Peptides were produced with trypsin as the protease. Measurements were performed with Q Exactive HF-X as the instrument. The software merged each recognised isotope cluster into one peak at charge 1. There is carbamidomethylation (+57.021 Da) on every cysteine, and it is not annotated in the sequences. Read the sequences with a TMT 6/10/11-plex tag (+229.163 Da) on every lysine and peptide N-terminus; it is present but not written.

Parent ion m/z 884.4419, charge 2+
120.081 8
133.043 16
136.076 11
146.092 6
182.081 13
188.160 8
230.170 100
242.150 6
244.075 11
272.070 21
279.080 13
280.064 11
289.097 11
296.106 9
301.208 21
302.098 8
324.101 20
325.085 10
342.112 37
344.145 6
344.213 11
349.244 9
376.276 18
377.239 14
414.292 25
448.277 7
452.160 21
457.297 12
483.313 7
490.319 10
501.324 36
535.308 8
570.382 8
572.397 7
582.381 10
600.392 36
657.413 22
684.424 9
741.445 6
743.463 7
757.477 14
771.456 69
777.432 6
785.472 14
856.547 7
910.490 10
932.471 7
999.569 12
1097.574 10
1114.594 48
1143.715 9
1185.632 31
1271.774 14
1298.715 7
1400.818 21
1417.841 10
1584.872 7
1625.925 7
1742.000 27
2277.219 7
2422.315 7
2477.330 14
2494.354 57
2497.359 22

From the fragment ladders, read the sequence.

Precursor neutral mass is 1766.869 Da (m/z 884.4419, charge state 2+).

b series, reading in from the N-terminus, initial value a proton (1.007):
b1 301.208: +300.201 = A with the terminal +229.16
b2 414.292: +113.084 = L/I
b3 501.324: +87.032 = S
b4 600.392: +99.068 = V
b5 657.413: +57.021 = G
b6 771.456: +114.043 = N
b8 999.569: +228.113 = possibly D + L/I, or E + V, or M + P (order not shown)
b9 1114.594: +115.025 = D
b10 1185.632: +71.038 = A
b11 1298.715: +113.083 = L/I
From the end of the b ladder to the whole peptide (MH+, less water): 451.15 = a gap that this step does not resolve

Result: ALSVGN[gap 228.113]DAL[gap 451.15], incomplete where a mass is shown. Mass does not tell L from I, so L stands for either.

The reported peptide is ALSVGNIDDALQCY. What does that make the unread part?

Gap 228.113 -> ID (228.111)
Gap 451.15 -> QC(+57.02)Y (451.153)
Calculated mass 1766.871 Da; observed 1766.869 Da.

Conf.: 99%
What each peak is: 182.081 = y1, 342.112 = y2, 301.208 = b1, 414.292 = b2, 501.324 = b3, 600.392 = b4, 657.413 = b5, 771.456 = b6, 999.569 = b8, 1114.594 = b9, 1185.632 = b10, 1298.715 = b11, 324.101 = y2-H2O, 452.160 = y3-H2O, 483.313 = b3-H2O, 582.381 = b4-H2O, 1097.574 = b9-NH3, 572.397 = a4, 743.463 = a6, 302.098 = int. DDA, 344.145 = int. IDD, 133.043 = imm. C(cam), 136.076 = imm. Y, 230.170 = tag ion